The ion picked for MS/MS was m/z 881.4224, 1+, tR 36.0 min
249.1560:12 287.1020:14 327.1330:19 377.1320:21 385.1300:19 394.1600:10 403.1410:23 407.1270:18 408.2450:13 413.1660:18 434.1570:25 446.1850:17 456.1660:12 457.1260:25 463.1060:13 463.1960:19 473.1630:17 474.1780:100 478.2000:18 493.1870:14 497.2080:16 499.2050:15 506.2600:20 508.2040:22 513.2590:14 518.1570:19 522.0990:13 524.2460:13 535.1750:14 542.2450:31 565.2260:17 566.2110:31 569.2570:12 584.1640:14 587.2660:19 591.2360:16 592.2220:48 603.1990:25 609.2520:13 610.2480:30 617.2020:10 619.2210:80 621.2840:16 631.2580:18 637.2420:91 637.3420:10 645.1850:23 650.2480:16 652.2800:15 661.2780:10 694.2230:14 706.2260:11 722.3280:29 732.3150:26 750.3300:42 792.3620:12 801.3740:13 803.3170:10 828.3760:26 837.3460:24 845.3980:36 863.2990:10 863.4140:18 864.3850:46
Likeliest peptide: DETGAYLI
Estimated probability: 0.98
PTMs: none; Theoretical neutral mass: 880.4178 Da; Precursor mass error: -3.1 ppm; Cleavages seen: 5 of 7; Precursor neutral mass: 880.415 Da; Order not shown by the fragments: D1-E2, T3-G4
Marked peaks: 408.2450 = y3, 637.3420 = y6, 403.1410 = b4, 474.1780 = b5, 637.2420 = b6, 750.3300 = b7, 385.1300 = b4-H2O, 456.1660 = b5-H2O, 619.2210 = b6-H2O, 732.3150 = b7-H2O, 446.1850 = a5, 609.2520 = a6, 722.3280 = a7, 863.4140 = precursor-H2O, 864.3850 = precursor-NH3

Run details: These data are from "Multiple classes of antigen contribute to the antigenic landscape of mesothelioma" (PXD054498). Biological source: Homo sapiens. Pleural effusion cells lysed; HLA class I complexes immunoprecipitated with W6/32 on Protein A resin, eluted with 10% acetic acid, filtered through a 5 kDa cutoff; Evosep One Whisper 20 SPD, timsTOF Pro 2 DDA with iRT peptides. Sample details: material: pleural effusion cells; clinical group: epithelioid malignant pleural mesothelioma; extract: HLA class I peptides (W6/32 immunoprecipitation). The samples were not digested with a protease. Recorded on Bruker Daltonics timsTOF series.